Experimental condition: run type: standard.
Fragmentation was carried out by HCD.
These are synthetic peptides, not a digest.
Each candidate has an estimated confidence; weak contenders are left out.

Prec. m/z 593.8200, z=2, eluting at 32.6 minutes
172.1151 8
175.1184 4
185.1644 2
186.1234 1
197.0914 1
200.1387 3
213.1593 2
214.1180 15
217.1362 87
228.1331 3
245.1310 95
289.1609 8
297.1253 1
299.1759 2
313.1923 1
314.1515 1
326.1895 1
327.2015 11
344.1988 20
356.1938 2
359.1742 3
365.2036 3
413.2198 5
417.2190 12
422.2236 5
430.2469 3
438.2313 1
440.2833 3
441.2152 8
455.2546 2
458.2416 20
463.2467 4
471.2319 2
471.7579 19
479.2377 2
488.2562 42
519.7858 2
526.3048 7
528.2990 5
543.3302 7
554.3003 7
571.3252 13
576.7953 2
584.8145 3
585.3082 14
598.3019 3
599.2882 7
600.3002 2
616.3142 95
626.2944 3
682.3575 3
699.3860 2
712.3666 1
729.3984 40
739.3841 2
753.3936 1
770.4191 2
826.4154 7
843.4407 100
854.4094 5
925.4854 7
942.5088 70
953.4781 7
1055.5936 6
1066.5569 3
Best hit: MLVNIQAQNR (prob. 99%)
Calculated monoisotopic mass: 1185.6288 Da
Mass error: -2.8 ppm
Matched intensity: 93%
Interpreted peaks: 175.1184 [y1] | 185.1644 [internal LV-CO] | 186.1234 [internal VN-CO] | 200.1387 [internal NI-CO] | 213.1593 [internal LV] | 214.1180 [internal VN] | 217.1362 [a2] | 228.1331 [internal NI] | 245.1310 [b2] | 289.1609 [y2] | 326.1895 [b3-H2O] | 327.2015 [internal LVN] | 344.1988 [b3] | 356.1938 [internal NIQ] | 365.2036 [y6++] | 417.2190 [y3] | 422.2236 [y7++] | 430.2469 [a4] | 440.2833 [internal LVNI] | 441.2152 [b4-NH3] | 458.2416 [b4] | 463.2467 [y8-NH3++] | 471.2319 [y4-NH3] | 471.7579 [y8++] | 488.2562 [y4] | 519.7858 [y9-NH3++] | 528.2990 [y9++] | 543.3302 [a5] | 554.3003 [b5-NH3] | 571.3252 [b5] | 584.8145 [precursor-H2O++] | 585.3082 [precursor-NH3++] | 599.2882 [y5-NH3] | 616.3142 [y5] | 682.3575 [b6-NH3] | 699.3860 [b6] | 712.3666 [y6-NH3] | 729.3984 [y6] | 753.3936 [b7-NH3] | 770.4191 [b7] | 826.4154 [y7-NH3] | 843.4407 [y7] | 925.4854 [y8-NH3] | 942.5088 [y8] | 1055.5936 [y9]